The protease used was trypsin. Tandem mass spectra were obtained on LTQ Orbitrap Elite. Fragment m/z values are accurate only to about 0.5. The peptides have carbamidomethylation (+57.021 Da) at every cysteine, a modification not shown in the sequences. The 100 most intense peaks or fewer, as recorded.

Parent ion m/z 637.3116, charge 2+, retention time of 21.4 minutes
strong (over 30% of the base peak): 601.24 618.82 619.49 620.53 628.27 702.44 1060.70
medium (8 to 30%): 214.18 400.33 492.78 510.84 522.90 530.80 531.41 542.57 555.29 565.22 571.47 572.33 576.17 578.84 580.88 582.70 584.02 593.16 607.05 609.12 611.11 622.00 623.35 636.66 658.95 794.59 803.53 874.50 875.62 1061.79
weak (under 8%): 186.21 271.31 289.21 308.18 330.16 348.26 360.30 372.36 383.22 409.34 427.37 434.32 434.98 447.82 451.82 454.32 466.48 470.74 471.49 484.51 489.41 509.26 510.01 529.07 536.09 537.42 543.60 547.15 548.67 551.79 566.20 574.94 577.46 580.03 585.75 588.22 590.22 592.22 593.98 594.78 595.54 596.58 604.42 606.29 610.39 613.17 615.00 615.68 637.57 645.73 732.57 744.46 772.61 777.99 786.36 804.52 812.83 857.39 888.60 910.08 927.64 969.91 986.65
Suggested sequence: NVGEATGNNELR
Reliability: 99%
Alternatives: n/a
Modified residues: none
Molecular formula: C50H84N18O21
Monoisotopic mass: 1272.6058 Da
Error: +2.2 ppm
Explained intensity: 33%
Residues whose order the peaks leave open: N1-V2, G3-E4, G7-N8, N9-R12
Interpreted peaks: 186.21: a2, 214.18: b2, 372.36: a4, 383.22: b4-NH3, 400.33: b4 or y3-NH3, 454.32: b5-NH3, 530.80: y10++, 531.41: y4, 555.29: b6-NH3, 571.47: y11-H2O++, 572.33: b6, 628.27: parent-H2O++, 702.44: y6, 803.53: y7, 804.52: y7 isotope, 874.50: y8, 875.62: y8 isotope, 1060.70: y10, 1061.79: y10 isotope